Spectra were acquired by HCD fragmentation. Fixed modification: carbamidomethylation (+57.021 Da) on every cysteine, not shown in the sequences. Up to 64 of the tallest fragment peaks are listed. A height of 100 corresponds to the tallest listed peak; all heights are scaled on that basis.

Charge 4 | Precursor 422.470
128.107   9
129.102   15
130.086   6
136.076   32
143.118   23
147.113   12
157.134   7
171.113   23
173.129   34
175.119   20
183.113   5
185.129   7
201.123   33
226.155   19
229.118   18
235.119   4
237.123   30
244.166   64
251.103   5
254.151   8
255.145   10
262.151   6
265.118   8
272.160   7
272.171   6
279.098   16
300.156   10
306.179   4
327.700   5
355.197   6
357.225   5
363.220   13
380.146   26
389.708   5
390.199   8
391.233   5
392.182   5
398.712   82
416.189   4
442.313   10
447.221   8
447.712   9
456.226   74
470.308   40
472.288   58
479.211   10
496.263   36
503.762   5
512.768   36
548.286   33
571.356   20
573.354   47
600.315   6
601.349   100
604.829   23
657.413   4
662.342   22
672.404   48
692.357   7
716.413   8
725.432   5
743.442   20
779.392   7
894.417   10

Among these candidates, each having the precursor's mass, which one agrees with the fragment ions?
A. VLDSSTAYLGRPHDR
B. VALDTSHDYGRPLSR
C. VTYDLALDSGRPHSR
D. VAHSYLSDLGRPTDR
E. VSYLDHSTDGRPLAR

(C)
The b and y ion matches total 1 for A, 4 for B, 12 for C, 4 for D and 2 for E.

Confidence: 99%
Explained peaks:
| m/z | ion |
|---|---|
| 398.71 | y7 2+ |
| 456.23 | y8 2+ |
| 512.77 | y9 2+ |
| 496.26 | y4 |
| 173.13 | a2 |
| 201.12 | b2 |
| 548.29 | y10 2+ |
| 136.08 | Imm-Y |
| 237.12 | internal TY-CO |
| 380.15 | internal TYD |
| 604.83 | y11 2+ |
| 662.34 | y12 2+ |
| 175.12 | y1 |
| 229.12 | internal DL |
| 279.10 | internal YD |
| 479.21 | b4 |
| 300.16 | internal DLA |
| 894.42 | y8-NH3 |
| 447.71 | y8-NH3 2+ |
| 447.22 | y8-H2O 2+ |
| 390.20 | y7-NH3 2+ |
| 265.12 | internal TY |
| 157.13 | internal LA-CO |
| 692.36 | y6-NH3 |
| 779.39 | y7-NH3 |
| 185.13 | internal LA |
| 355.20 | y6 2+ |
| 262.15 | y2 |
| 389.71 | y7-H2O 2+ |
| 183.11 | b2-H2O |
| 251.10 | internal YD-CO |
| 392.18 | internal YDL |
| 503.76 | y9-H2O 2+ |
| 235.12 | internal PH |
| 416.19 | internal DSGR |